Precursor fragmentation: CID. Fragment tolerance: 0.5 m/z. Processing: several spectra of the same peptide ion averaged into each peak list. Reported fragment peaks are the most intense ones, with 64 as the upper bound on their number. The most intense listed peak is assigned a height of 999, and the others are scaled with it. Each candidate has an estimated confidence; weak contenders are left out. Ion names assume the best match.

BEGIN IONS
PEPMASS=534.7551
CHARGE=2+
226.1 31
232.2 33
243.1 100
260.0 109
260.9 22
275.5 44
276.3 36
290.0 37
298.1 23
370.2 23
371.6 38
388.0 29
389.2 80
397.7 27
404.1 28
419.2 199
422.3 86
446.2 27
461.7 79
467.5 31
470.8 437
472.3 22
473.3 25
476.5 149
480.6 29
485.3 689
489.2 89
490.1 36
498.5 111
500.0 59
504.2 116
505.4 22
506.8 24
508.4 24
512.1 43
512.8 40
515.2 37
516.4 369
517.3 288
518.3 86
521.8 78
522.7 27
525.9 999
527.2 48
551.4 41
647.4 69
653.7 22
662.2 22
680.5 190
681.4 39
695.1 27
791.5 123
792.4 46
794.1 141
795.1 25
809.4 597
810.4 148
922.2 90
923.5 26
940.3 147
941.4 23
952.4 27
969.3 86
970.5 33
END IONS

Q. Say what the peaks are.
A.
525.9 → p-H2O++
485.3 → y7++
809.4 → y6
680.5 → y5
810.4 → y6 isotope
794.1 → b6
791.5 → y6-H2O
260.0 → b2
922.2 → b7
422.3 → y3
969.3 → y7
389.2 → b3
647.4 → b5
551.4 → y4
681.4 → y5 isotope
232.2 → a2
952.4 → y7-NH3
795.1 → b6 isotope

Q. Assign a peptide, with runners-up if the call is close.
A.
1. VC(cam)EEEFKK	99%

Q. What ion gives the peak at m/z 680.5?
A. The peak at m/z 680.5 comes from y5, that is, the last 5 residues (EEFKK), charge 1+.

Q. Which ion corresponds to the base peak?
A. The signal at m/z 525.9 corresponds to p-H2O++, namely the whole peptide after loss of water.